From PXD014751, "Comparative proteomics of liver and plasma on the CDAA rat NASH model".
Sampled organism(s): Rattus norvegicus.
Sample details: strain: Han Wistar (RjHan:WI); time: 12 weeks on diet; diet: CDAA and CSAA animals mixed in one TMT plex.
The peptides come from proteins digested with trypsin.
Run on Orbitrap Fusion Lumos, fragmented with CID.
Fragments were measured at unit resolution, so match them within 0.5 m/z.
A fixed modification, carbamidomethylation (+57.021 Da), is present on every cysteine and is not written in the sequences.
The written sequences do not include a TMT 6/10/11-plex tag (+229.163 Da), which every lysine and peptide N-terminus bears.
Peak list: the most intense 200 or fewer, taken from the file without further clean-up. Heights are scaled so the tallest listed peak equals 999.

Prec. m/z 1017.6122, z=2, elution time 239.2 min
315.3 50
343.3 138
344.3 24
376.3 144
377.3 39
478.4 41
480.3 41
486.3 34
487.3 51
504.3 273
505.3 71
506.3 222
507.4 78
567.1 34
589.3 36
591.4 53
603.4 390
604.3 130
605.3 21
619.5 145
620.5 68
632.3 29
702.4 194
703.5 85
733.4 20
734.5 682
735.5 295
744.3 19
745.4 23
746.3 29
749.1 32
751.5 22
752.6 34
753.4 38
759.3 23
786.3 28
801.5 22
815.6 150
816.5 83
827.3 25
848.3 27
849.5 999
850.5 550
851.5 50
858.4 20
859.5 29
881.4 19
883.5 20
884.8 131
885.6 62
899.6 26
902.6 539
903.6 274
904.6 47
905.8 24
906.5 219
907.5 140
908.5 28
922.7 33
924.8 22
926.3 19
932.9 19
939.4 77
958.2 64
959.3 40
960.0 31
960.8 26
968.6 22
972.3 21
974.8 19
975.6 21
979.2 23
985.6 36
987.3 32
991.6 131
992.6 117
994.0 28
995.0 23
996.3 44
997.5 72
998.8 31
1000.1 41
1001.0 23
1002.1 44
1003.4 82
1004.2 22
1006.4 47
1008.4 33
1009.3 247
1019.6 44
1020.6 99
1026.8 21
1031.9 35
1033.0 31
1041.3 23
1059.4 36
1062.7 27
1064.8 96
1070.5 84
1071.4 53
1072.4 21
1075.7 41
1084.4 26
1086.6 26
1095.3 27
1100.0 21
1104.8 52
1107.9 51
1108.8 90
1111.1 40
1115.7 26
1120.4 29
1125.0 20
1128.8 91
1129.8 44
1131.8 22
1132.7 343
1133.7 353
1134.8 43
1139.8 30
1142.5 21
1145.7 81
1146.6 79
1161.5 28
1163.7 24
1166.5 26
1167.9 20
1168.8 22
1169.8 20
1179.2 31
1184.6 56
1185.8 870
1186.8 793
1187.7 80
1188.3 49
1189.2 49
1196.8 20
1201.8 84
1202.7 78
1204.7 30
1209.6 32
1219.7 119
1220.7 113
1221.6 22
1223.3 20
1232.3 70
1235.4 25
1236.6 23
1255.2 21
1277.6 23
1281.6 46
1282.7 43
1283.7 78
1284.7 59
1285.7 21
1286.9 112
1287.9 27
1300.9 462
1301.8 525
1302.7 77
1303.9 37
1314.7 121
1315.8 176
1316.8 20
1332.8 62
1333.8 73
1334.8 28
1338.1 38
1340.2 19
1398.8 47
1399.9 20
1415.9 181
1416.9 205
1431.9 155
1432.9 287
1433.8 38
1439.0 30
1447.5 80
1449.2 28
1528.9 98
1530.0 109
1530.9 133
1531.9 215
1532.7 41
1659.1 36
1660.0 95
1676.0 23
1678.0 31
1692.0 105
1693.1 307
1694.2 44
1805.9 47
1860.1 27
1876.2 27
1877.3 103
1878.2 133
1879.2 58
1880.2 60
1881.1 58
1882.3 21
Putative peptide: IYIDDGLISLVVQK
Match probability: 99%
Close rivals: nothing close
Calculated monoisotopic mass: 2033.2178 Da
Mass error: -3.9 ppm
Bond coverage: 12 of 13
Protein: Pyruvate kinase PKLR (Pklr, P12928)
Location: 217-230
Organism: Rattus norvegicus
Residues the ladder does not order: none
Peak identities:
* 315.3 = a(1)
* 343.3 = b(1)
* 376.3 = y(1)
* 377.3 = y(1) 13C
* 478.4 = a(2)
* 486.3 = y(2)-H2O
* 504.3 = y(2)
* 505.3 = y(2) 13C
* 506.3 = b(2)
* 507.4 = b(2) 13C
* 591.4 = a(3)
* 603.4 = y(3)
* 604.3 = y(3) 13C
* 619.5 = b(3)
* 620.5 = b(3) 13C
* 702.4 = y(4)
* 703.5 = y(4) 13C
* 734.5 = b(4)
* 735.5 = b(4) 13C
* 815.6 = y(5)
* 816.5 = y(5) 13C
* 849.5 = b(5)
* 850.5 = b(5) 13C
* 902.6 = y(6)
* 903.6 = y(6) 13C
* 906.5 = b(6)
* 907.5 = b(6) 13C
* 991.6 = a(7)
* 1128.8 = y(8)
* 1129.8 = y(8) 13C
* 1132.7 = b(8)
* 1185.8 = y(9)
* 1186.8 = y(9) 13C
* 1219.7 = b(9)
* 1220.7 = b(9) 13C
* 1300.9 = y(10)
* 1314.7 = b(10)-H2O
* 1332.8 = b(10)
* 1398.8 = y(11)-NH3
* 1399.9 = y(11)-NH3 13C
* 1415.9 = y(11)
* 1431.9 = b(11)
* 1528.9 = y(12)
* 1530.0 = y(12) 13C
* 1530.9 = b(12)
* 1692.0 = y(13)